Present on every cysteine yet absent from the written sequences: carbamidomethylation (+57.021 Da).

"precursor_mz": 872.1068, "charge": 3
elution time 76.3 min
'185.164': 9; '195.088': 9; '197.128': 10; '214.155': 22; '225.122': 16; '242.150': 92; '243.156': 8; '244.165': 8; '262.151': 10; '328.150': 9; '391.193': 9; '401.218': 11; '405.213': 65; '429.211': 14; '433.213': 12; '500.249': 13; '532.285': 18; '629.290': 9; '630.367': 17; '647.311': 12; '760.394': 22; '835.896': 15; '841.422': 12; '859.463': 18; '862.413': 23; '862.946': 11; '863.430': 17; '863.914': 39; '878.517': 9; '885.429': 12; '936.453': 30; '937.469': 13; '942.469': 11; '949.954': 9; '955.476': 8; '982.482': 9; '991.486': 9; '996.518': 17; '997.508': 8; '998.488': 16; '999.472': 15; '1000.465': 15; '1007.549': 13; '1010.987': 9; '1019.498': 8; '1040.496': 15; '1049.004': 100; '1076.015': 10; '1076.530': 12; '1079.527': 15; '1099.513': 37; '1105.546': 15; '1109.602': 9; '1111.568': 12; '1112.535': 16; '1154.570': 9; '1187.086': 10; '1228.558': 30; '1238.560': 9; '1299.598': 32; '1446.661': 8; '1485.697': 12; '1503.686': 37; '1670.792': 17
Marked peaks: 433.213 (y4) | 532.285 (y5) | 647.311 (y6) | 760.394 (y7) | 859.463 (y8) | 996.518 (y9) | 1109.602 (y10) | 1485.697 (y13) | 1670.792 (y15) | 835.896 (y15++) | 885.429 (y16++) | 949.954 (y17++) | 1000.465 (y18++) | 1049.004 (y19++) | 1105.546 (y20++) | 1187.086 (y21++) | 242.150 (b2) | 405.213 (b3) | 629.290 (y6-H2O) | 991.486 (y18-H2O++) | 1040.496 (y19-NH3++) | 225.122 (b2-NH3) | 1111.568 (b10-H2O) | 1154.570 (b21-H2O++) | 214.155 (a2) | 328.150 (internal-PTE) | 243.156 (b2 isotope)
Leading candidate: LQYLPTEVGQCTDLHVLDVSGNR, 99%
Formula: C112H180N32O38S
Precursor error: +4.9 ppm
Share of listed intensity explained: 50%
Residues whose order the peaks leave open: L1-Q2, G9-Q10, C11-D13, S20-R23

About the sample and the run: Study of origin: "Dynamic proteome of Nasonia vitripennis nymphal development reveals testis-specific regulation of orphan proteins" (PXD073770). Taxon: Nasonia vitripennis. Proteins were digested with trypsin. The instrument in this experiment was Q Exactive HF.